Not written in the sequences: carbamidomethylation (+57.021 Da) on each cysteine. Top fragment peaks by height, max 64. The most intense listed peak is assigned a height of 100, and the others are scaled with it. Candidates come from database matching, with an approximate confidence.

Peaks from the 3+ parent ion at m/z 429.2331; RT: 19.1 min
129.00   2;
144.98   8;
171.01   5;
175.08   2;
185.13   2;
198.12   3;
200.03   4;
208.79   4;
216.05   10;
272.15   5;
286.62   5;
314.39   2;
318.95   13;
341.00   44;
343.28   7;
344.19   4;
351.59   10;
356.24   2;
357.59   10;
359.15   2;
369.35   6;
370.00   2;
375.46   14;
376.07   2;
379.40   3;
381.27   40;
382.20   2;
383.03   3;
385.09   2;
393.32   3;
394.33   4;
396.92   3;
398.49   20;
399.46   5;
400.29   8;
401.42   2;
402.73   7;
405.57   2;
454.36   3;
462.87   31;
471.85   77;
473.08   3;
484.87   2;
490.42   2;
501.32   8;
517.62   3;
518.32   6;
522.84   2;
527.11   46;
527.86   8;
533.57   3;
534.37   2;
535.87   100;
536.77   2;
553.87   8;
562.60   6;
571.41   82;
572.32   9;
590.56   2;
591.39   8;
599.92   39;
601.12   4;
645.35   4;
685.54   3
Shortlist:
  SGAQEQLATKPR	near certain
Modifications: none
Theoretical neutral mass: 1284.6786 Da
Error: -0.9 ppm
Matched intensity: 59%
Bond coverage: 10 of 11
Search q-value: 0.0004
Protein's organism: Rattus norvegicus
Observed mass: 1284.677 Da
Ion assignments: 144.98 [b2], 175.08 [y1], 216.05 [b3], 272.15 [y2], 343.28 [y6 2+], 357.59 [b7 2+ or y9 3+], 381.27 [y10 3+], 400.29 [y3], 401.42 [y3 isotope], 462.87 [y8-H2O 2+], 471.85 [y8 2+], 501.32 [y4], 535.87 [y9 2+], 571.41 [y10 2+], 572.32 [y5], 599.92 [y11 2+]

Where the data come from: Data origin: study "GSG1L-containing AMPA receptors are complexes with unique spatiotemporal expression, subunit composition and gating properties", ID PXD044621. Sample organism: Rattus norvegicus. Recorded for this sample: material: brain membranes; extract: affinity purified protein complexes, in-gel tryptic digest. Cleavage enzyme: trypsin. Mass spectrometer: LTQ Orbitrap Elite. Fragment tolerance: 0.5 m/z.